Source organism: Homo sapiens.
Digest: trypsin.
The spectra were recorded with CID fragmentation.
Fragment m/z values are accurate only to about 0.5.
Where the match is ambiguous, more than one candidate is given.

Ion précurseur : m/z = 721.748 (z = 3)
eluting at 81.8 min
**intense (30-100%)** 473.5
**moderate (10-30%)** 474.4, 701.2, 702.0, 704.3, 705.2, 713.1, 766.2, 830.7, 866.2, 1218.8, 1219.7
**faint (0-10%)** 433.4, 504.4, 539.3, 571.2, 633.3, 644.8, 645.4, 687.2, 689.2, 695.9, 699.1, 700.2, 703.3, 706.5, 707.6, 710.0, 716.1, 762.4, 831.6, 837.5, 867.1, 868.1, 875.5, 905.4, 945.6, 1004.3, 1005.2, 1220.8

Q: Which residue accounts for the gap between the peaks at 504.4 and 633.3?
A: Here the gap is 128.9, a match for glutamate (E) with its residue mass of 129.0.

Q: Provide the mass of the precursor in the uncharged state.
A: Computed: 2162.222 Da. Method: (m/z − 1.00728) × 3.

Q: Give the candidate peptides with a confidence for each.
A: [TMT6plex]-EK[TMT6plex]NDPVFLEEAGK[TMT6plex]
How sure: 0.99

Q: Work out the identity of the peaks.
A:
y2	433.4
b4++	473.5
y3	504.4
y4	633.3
b7++	644.8
b8++	701.2
y5	762.4
b9++	766.2
b10++ or b3	830.7
b11++	866.2
y6	875.5
b4	945.6
y9	1218.8
y9 iso1	1219.7

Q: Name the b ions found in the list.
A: b4, b7, b8, b9 and b11.

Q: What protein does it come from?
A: Fanconi anemia group J protein (BRIP1, Q9BX63), residues 967 to 979.

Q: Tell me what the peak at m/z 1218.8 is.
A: The peak at m/z 1218.8 is y9: the last 9 residues (PVFLEEAGK), charge 1+.

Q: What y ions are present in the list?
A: y2, y3, y4, y5, y6 and y9.